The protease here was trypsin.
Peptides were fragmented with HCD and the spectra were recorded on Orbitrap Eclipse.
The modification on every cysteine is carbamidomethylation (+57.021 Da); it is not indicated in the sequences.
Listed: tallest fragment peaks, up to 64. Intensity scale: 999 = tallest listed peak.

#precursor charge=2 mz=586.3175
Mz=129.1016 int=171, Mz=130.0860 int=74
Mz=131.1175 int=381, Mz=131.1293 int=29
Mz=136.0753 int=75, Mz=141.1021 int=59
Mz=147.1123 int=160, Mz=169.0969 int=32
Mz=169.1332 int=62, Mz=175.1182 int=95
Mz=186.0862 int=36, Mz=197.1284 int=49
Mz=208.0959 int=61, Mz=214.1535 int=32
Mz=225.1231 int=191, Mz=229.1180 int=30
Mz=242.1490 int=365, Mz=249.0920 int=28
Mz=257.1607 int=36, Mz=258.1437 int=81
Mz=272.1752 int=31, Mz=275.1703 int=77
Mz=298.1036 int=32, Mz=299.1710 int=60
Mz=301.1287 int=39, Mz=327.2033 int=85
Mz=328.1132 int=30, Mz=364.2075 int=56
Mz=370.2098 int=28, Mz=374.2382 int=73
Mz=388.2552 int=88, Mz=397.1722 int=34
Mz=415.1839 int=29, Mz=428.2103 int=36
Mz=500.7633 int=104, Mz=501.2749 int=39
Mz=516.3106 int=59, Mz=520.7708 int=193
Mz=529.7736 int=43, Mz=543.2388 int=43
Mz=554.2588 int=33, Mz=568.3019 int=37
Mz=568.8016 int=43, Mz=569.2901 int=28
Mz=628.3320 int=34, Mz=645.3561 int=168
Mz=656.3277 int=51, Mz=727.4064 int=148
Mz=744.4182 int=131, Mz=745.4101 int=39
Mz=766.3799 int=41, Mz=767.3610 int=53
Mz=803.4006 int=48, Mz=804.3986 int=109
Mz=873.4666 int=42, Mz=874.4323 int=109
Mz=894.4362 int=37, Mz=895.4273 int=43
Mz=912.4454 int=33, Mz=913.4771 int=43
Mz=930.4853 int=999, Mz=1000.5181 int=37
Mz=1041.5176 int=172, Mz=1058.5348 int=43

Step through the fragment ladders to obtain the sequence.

Neutral mass 1170.620 Da (precursor m/z 586.3175, 2+).

y series, reading in from the C-terminus, initial value water plus a proton (19.018):
y1 147.1123: +128.0945 = K
y2 275.1703: +128.0580 = Q
y3 388.2552: +113.0849 = L/I
y4 516.3106: +128.0554 = Q
y5 645.3561: +129.0455 = E
y6 744.4182: +99.0621 = V
y7 873.4666: +129.0484 = E
y8 930.4853: +57.0187 = G
y9 1058.5348: +128.0495 = Q
From: last y ion; to: whole peptide (MH+); difference: 113.09 = L/I

b series, read from the N-terminus, starting from a proton (1.007):
b2 242.1490: +241.1417 = a gap that fits L/I + Q (order open)
b3 299.1710: +57.0220 = G
b4 428.2103: +129.0393 = E
b6 656.3277: +228.1174 = a gap that fits D + L/I, or E + V (order open)

The matching peptide is LQGEVEQLQK; 1170.624 Da is its calculated mass. The masses do not tell L from I, so that choice is not read from the ladders.

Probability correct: 99%
Fragment ions: 930.4853 [y8], 242.1490 [b2], 520.7708 [y9-H2O++], 225.1231 [b2-NH3], 1041.5176 [y9-NH3], 129.1016 [y1-H2O], 645.3561 [y5], 147.1123 [y1], 727.4064 [y6-NH3], 744.4182 [y6], 388.2552 [y3], 258.1437 [y2-NH3], 275.1703 [y2], 130.0860 [y1-NH3], 299.1710 [b3], 516.3106 [y4], 364.2075 [y6-NH3++], 767.3610 [b7-NH3], 656.3277 [b6], 1058.5348 [y9], 529.7736 [y9++], 873.4666 [y7], 766.3799 [b7-H2O], 257.1607 [y2-H2O], 186.0862 [internal-QG], 428.2103 [b4], 628.3320 [y5-NH3], 214.1535 [a2], 229.1180 [internal-EV], 415.1839 [internal-GEVE], 370.2098 [internal-QLQ]